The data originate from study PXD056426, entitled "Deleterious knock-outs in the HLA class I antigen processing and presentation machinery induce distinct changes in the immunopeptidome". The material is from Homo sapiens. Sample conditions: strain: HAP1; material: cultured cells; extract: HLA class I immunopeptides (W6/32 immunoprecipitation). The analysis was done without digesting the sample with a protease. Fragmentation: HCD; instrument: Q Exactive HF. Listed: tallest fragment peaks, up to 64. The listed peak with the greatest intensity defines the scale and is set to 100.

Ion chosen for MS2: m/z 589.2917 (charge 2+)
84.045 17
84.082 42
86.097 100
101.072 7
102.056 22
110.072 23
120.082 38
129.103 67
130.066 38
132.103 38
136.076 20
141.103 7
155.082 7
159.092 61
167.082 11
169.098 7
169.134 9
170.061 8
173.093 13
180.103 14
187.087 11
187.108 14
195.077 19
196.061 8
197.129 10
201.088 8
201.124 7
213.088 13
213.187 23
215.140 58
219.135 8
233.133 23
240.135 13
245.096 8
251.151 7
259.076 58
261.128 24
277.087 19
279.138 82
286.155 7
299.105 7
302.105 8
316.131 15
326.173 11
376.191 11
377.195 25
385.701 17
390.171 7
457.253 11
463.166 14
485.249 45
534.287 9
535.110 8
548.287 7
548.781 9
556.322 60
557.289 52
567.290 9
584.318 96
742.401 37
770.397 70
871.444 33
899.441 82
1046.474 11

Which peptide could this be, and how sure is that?
REAQVWEM[+15.9949]L, 99%

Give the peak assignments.
imm. E-H2O: 84.045
imm. L/I: 86.097
imm. Q: 101.072
imm. E: 102.056
y1: 132.103
imm. W: 159.092
int. EA-CO: 173.093
int. EA: 201.088
y2-CH4SO: 215.140
int. EM[+15.9949]-H2O: 259.076
y2-H2O: 261.128
int. EM[+15.9949]: 277.087
y2: 279.138
b2: 286.155
int. WE: 316.131
b6^2+: 385.701
y3-H2O: 390.171
a4: 457.253
int. WEM[+15.9949]: 463.166
b4: 485.249
a5: 556.322
precursor-CH4SO^2+: 557.289
b5-NH3: 567.290
b5: 584.318
a6: 742.401
b6: 770.397
a7: 871.444
b7: 899.441
b8: 1046.474